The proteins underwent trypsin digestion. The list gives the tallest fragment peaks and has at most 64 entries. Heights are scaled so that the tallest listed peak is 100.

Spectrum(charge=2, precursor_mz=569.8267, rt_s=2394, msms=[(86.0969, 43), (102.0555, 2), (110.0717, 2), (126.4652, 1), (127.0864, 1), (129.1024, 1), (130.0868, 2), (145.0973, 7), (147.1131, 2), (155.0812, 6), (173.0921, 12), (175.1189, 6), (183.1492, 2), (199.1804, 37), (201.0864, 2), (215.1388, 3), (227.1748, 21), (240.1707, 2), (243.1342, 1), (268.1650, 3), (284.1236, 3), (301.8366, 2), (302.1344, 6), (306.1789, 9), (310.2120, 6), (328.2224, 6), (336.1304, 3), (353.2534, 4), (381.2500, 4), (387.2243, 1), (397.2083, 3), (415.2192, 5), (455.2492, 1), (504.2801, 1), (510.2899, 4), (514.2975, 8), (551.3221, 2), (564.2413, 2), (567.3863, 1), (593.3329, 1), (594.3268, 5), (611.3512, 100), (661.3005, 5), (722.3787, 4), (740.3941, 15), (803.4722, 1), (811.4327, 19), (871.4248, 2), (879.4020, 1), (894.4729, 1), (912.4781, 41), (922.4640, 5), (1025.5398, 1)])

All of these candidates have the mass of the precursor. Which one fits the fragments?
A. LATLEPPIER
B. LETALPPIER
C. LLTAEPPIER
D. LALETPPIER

Choice C, LLTAEPPIER.

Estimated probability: 99%
Peak annotations: immonium L/I at 86.10; immonium E at 102.06; internal TA-CO at 145.10; internal TA-H2O at 155.08; internal TA at 173.09; y1+ at 175.12; a2+ at 199.18; internal AE at 201.09; internal LT at 215.14; b2+ at 227.17; internal IE at 243.13; internal TAE-H2O at 284.12; internal TAE at 302.13; y5++ at 306.18; b3-H2O+ at 310.21; b3+ at 328.22; b4-H2O+ at 381.25; internal LTAE at 415.22; y9-H2O++ at 504.28; b5-H2O+ at 510.29; y4+ at 514.30; y5-NH3+ at 594.33; y5+ at 611.35; y6-H2O+ at 722.38; y6+ at 740.39; y7+ at 811.43; y8-H2O+ at 894.47; y8+ at 912.48